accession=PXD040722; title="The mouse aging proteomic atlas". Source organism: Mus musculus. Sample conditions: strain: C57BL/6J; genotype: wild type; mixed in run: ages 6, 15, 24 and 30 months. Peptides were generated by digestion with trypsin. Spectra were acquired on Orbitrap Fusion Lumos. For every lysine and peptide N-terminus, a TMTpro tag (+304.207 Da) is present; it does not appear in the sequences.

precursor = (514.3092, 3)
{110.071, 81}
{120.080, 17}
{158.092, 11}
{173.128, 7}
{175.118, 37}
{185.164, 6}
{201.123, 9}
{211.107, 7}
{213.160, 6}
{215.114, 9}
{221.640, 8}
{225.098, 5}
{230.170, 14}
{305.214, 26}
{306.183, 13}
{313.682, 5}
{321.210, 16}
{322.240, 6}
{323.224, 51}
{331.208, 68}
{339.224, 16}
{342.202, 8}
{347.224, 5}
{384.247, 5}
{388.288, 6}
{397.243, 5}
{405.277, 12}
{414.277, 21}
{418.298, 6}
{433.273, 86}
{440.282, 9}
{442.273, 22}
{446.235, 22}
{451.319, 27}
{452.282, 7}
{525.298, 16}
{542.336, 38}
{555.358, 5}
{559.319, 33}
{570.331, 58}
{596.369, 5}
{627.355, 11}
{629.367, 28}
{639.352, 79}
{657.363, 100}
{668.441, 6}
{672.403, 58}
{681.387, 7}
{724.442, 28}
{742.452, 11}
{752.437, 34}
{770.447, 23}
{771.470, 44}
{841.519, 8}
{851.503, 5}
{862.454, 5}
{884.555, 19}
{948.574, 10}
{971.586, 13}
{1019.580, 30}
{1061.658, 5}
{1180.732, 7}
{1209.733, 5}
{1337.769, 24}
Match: QHSLVLLDVGR, 0.99
PTMs: only the fixed ones
Elemental formula: C62[13C]7H118N18[15N]2O19
Theoretical neutral mass: 1539.9058 Da
Explained intensity: 68%
Cleavages seen: 9 of 10
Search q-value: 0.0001
Protein match: Obscurin (Obscn, A2AAJ9)
Stretches of unproven order: V9-G10
Interpreted peaks: 110.071: imm. H; 158.092: y1-NH3; 173.128: internal-SL-CO; 175.118: y1; 185.164: internal-LV-CO; 201.123: internal-SL; 213.160: internal-LV; 215.114: y2-NH3; 225.098: internal-HS; 305.214: whole tag; 331.208: y3; 342.202: internal-LLD; 405.277: a1; 433.273: b1; 446.235: y4; 542.336: a2; 559.319: y5; 570.331: b2; 629.367: a3; 639.352: b3-H2O; 657.363: b3; 672.403: y6; 742.452: a4; 752.437: b4-H2O; 770.447: b4; 771.470: y7; 851.503: b5-H2O; 884.555: y8; 971.586: y9